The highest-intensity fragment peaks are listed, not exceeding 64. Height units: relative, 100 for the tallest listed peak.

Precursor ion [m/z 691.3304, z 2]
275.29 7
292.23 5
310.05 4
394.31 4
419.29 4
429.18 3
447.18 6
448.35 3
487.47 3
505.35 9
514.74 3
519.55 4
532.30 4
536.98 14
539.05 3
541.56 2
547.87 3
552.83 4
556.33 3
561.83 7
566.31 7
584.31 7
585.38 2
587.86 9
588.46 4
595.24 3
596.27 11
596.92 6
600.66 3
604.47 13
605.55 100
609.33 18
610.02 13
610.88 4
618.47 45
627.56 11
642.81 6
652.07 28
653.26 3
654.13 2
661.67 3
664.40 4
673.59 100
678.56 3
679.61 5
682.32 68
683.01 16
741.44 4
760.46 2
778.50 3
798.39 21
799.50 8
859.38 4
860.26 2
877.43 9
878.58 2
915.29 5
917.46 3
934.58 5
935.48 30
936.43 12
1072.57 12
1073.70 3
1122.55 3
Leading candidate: GDHHHGHVGGMLK - high, 99%
Mods: none
Elemental formula: C58H88N22O16S
Theoretical neutral mass: 1380.6469 Da
Cleavages seen: 10 of 12
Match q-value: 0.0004
Order not fixed by the main ion series: G1-D2, G10-M11
Labelled peaks:
y11^2+	605.55
precursor-H2O^2+	682.32
b12^2+	618.47
y9	935.48
y8	798.39
b12-H2O^2+	609.33
y10^2+	536.98
y6	604.47
y9 isotope	936.43
y10	1072.57
y5	505.35
b8	877.43
y8 isotope	799.50
b5	584.31
b5-H2O	566.31
b4	447.18
b3-H2O	292.23
b9	934.58
a4	419.29
b8-H2O	859.38
y7	741.44
a5	556.33
b7	778.50
y10 isotope	1073.70
y4	448.35
b4-H2O	429.18
b11	1122.55
b8 isotope	878.58
b5 isotope	585.38
b8-H2O isotope	860.26

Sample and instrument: Source organism: Oryza sativa. Experimental condition: material: undifferentiated cultured cells; extract: tryptic digest. Protein digestion was performed with trypsin. Data were collected on LTQ Orbitrap. Fragment tolerance: 0.5 m/z.